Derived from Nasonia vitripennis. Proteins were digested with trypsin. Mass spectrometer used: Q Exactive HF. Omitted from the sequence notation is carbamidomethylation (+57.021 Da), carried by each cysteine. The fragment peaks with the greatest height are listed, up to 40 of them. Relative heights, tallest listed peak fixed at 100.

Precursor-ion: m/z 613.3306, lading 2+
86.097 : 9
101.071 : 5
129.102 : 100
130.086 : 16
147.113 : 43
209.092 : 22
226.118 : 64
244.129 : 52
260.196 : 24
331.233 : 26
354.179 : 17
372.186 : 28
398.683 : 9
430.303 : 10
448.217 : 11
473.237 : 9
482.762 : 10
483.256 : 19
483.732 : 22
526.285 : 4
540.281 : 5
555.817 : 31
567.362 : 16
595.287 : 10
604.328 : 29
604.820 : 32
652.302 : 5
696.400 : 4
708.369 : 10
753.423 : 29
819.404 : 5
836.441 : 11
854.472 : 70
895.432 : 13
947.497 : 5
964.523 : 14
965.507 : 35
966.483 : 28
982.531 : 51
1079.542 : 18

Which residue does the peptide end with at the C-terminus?
The residue is lysine (K).

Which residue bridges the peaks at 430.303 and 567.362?
That is a gap of 137.059, so it matches histidine (H) (residue mass 137.059).

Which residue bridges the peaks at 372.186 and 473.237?
Observed difference: 101.051. Matching residue: threonine (T). Residue mass: 101.048.

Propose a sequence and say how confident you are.
DKQTGEHVAIK (very high)

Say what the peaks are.
immonium L/I 86.097, immonium Q 101.071, y(1)-H2O 129.102, y(1)-NH3 130.086, y(1) 147.113, b(2)-H2O 226.118, b(2) 244.129, y(2) 260.196, y(3) 331.233, b(3)-H2O 354.179, b(3) 372.186, b(7)^2+ 398.683, y(4) 430.303, b(8)^2+ 448.217, b(4) 473.237, y(9)-H2O^2+ 482.762, y(9)-NH3^2+ 483.256, b(9)^2+ 483.732, b(10)^2+ 540.281, y(10)^2+ 555.817, y(5) 567.362, p-H2O^2+ 604.328, p-NH3^2+ 604.820, y(6) 696.400, y(7) 753.423, y(8) 854.472, b(8) 895.432, y(9)-H2O 964.523, y(9)-NH3 965.507, y(9) 982.531, b(10) 1079.542

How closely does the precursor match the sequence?
From the calculated m/z, 613.3304, an error of +0.3 ppm follows.

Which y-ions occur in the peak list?
y1, y2, y3, y4, y5, y6, y7, y8, y9 and y10.

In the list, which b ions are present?
b2, b3, b4, b7, b8, b9 and b10.

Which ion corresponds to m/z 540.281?
You are looking at b(10)^2+ at m/z 540.281, which corresponds to the first 10 residues (DKQTGEHVAI), charge 2+.